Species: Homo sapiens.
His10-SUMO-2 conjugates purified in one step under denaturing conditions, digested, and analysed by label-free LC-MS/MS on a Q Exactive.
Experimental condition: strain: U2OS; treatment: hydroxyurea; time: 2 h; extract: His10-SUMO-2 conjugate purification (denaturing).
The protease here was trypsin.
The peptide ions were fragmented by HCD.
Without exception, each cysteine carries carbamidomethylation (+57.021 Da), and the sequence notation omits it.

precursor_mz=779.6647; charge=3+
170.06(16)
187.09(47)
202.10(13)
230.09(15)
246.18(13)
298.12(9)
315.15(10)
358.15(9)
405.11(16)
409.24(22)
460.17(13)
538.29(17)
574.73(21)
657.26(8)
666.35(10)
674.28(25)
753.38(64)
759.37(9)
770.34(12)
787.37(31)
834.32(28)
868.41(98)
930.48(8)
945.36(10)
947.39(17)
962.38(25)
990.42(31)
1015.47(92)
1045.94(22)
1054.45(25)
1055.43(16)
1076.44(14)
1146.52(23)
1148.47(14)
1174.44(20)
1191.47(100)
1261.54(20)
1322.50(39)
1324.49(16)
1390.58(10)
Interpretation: [+43.0058]-WQCRICEDMFDSQEYVK
Posterior probability: 0.99
PTMs: carbamylation on the N-terminus; Theoretical neutral mass: 2335.9660 Da; Error: +2.7 ppm; Bonds covered: 14 of 16; Protein: E3 SUMO-protein ligase ZNF451 (ZNF451, Q9Y4E5); Organism: Homo sapiens; Precursor neutral mass: 2335.972 Da; Order taken from the database: C3-R4, V16-K17
Fragment annotation: 246.18 is y2 | 409.24 is y3 | 538.29 is y4 | 666.35 is y5 | 753.38 is y6 | 868.41 is y7 | 1015.47 is y8 | 1146.52 is y9 | 1261.54 is y10 | 1390.58 is y11 | 990.42 is y15++ | 1054.45 is y16++ | 230.09 is b1 | 358.15 is b2 | 674.28 is b4 | 787.37 is b5 | 947.39 is b6 | 1076.44 is b7 | 1191.47 is b8 | 1322.50 is b9 | 1045.94 is y16-NH3++ | 657.26 is b4-NH3 | 770.34 is b5-NH3 | 1174.44 is b8-NH3 | 202.10 is a1 | 759.37 is a5 | 405.11 is CED internal | 460.17 is DSQE internal